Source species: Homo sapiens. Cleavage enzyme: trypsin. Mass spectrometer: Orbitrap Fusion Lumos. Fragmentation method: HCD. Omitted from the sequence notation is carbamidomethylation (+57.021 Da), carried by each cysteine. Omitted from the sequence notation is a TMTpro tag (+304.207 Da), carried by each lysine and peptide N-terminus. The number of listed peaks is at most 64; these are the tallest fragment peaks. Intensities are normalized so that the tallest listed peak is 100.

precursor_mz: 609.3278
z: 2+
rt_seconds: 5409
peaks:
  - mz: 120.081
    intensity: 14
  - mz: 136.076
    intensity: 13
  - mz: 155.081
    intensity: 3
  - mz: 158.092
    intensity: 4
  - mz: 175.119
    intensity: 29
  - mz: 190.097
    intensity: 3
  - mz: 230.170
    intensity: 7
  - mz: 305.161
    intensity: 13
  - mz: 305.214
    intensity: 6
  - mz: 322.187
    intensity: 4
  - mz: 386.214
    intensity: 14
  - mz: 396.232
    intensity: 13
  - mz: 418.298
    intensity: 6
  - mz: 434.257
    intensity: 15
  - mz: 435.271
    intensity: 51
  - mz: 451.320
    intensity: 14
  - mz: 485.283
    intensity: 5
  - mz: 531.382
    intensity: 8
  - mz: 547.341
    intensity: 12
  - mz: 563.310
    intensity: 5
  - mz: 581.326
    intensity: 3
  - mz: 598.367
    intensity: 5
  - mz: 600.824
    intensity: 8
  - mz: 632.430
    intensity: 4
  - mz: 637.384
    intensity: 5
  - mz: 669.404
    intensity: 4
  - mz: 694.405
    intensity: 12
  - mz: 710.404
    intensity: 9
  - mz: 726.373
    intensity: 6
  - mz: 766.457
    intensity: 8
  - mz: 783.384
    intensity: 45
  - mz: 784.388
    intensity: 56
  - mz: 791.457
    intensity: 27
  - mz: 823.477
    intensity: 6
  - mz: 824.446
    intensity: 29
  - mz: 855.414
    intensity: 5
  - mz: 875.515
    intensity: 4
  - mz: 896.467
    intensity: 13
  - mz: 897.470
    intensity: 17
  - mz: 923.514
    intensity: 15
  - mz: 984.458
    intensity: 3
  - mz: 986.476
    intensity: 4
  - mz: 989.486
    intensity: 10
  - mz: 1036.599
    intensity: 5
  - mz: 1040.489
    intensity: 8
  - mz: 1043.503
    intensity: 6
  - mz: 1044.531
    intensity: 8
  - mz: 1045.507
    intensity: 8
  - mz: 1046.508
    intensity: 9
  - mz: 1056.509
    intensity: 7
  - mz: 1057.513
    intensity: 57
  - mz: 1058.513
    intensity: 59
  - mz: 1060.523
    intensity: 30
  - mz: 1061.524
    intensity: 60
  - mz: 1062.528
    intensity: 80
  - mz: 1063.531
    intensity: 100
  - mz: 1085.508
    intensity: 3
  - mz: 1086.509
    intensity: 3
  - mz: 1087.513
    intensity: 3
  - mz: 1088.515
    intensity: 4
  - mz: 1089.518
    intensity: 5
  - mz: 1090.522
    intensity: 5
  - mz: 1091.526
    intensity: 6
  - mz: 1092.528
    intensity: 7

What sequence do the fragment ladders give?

From precursor m/z 609.3278 and charge 2+, the neutral mass comes to 1216.641 Da.

Series: y; read from: C-terminus; start: water plus a proton (19.018):
y1 175.119: +156.101 = R
y2 322.187: +147.068 = F
y3 435.271: +113.084 = L/I
From the final y ion to the whole peptide (MH+): 782.38 = an unread stretch

b series, reading in from the N-terminus, initial value a proton (1.007):
b1 434.257: +433.250 = E with the terminal +304.21
b2 581.326: +147.069 = F
b4 783.384: +202.058 = perhaps A + M, or D + S (order unknown)
b5 896.467: +113.083 = L/I
MH+ minus water minus the last b ion: 303.17 = perhaps F + R (order unknown)

These steps get as far as EF<202.058>LFR, leaving the gaps open. Each L may be isoleucine.

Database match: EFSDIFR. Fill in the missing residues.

The gap of 202.058 is SD, calculated 202.059.
Calculated mass 1216.641 Da; observed 1216.641 Da.

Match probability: 95%
Annotation:
175.119  y1
322.187  y2
435.271  y3
434.257  b1
581.326  b2
783.384  b4
896.467  b5
158.092  y1-NH3
305.161  y2-NH3
563.310  b2-H2O
120.081  F immonium
305.214  intact tag